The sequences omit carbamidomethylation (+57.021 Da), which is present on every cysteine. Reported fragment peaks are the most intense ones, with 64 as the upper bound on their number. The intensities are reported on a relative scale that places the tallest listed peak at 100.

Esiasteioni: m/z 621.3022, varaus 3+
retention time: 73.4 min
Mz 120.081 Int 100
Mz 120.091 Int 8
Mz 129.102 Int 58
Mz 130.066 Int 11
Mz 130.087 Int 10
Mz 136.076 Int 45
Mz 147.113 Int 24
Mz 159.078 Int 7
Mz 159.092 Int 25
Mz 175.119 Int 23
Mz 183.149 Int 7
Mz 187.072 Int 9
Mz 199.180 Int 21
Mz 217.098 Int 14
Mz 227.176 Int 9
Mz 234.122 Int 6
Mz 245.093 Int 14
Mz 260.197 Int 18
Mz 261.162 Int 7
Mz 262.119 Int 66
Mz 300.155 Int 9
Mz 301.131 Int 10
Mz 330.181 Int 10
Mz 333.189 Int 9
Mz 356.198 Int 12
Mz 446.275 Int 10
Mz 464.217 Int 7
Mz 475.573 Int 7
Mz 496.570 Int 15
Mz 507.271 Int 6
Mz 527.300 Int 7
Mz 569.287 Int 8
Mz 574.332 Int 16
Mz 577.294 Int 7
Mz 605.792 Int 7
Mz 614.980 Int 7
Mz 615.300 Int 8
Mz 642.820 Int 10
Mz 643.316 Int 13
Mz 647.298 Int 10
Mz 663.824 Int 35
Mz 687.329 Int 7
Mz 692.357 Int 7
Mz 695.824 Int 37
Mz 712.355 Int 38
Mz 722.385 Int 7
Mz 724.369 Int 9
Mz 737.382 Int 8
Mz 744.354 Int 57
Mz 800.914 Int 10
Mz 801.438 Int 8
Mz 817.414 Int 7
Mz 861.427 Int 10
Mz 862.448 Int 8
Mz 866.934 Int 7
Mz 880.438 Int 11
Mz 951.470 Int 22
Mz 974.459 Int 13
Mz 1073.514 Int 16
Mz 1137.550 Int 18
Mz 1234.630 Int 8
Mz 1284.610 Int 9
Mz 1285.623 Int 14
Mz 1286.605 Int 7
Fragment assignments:
175.119 y1 +R
577.294 y5
724.369 y6 +F
861.427 y7 +H
647.298 y11 2+
695.824 y12 2+ +P
744.354 y13 2+ +P
496.570 y13 3+
262.119 b2 +FN
1285.623 b11
643.316 b11 2+
330.181 y3-NH3
663.824 y12-CH4SO 2+
712.355 y13-CH4SO 2+
245.093 b2-NH3
234.122 a2
615.300 precursor-H2O 3+
120.081 Imm-F
Top candidate: FNLPPGVM(ox)EHFETATR [99%]
Modifications: oxidation on M8 | Chemical formula: C83H124N22O25S | Theoretical neutral mass: 1860.8829 Da | Error: +1.0 ppm | Bonds covered: 8 of 15 | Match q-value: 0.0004 | Neutral mass: 1860.885 Da | Order not shown by the fragments: F1-N2, G6-E9, E12-T15

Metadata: Enzymatic digestion was performed using trypsin. Measured on Q Exactive HF.